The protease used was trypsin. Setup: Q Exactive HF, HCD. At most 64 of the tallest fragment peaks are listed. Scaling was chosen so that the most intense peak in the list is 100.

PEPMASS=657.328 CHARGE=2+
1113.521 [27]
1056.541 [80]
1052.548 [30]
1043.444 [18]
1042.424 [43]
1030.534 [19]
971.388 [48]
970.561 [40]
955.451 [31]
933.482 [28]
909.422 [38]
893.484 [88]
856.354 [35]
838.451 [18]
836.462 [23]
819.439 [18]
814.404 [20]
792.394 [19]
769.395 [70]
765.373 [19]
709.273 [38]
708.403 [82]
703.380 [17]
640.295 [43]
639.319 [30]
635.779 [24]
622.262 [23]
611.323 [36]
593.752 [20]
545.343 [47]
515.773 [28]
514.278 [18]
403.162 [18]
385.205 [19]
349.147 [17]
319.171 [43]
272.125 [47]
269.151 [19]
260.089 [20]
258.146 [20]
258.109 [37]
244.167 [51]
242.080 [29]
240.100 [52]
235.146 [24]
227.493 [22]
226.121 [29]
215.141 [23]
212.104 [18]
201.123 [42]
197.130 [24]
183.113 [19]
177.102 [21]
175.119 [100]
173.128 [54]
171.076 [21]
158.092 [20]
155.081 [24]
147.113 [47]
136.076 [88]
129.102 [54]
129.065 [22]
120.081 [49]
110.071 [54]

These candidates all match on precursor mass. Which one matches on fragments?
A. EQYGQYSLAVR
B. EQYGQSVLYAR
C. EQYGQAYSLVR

A. How many b and y ions match? 8 for A, 6 for B and 6 for C.

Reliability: firm
Ions assigned: 175.119 [y1]; 136.076 [immonium Y]; 893.484 [y8]; 708.403 [y6]; 1056.541 [y9]; 240.100 [b2-H2O]; 545.343 [y5]; 258.109 [b2]; 856.354 [b7]; 836.462 [y7]; 158.092 [y1-NH3]; 819.439 [y7-NH3]; 403.162 [b3-H2O]